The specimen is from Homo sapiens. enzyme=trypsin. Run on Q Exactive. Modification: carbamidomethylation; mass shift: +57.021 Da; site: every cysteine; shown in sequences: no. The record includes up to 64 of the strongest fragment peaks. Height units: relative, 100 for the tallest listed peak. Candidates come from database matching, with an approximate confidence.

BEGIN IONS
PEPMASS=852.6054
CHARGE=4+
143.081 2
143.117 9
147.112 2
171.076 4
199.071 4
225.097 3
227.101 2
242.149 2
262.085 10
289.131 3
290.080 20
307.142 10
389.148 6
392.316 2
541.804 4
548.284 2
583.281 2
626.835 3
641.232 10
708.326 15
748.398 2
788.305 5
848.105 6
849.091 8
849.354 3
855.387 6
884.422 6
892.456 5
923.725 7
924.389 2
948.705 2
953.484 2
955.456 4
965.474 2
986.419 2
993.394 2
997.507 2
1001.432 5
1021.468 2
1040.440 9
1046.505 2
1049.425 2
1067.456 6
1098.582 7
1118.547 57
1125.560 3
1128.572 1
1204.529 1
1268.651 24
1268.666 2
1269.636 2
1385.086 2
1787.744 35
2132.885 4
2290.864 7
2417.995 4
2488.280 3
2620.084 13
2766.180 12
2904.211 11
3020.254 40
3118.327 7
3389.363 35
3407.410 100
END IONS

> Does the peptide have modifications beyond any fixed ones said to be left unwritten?
Yes. What should be reported: deamidation on N4.

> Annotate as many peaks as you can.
{"y1": 147.112, "y2": 307.142, "y4": 548.284, "y6": 748.398, "y8": 892.456, "y10": 1118.547, "y12^2": 708.326, "y15": 1787.744, "y18": 2132.885, "y23": 2620.084, "y25": 2904.211, "y27": 3118.327, "b2": 290.080, "b3": 389.148, "b5": 641.232, "b6": 788.305, "y2-18": 289.131, "a2": 262.085, "precursor-18^4": 848.105}

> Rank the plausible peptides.
CEVN[Deamidated]HFGFGPEGCKPCDCHPEGSLSLQCK, probability 95%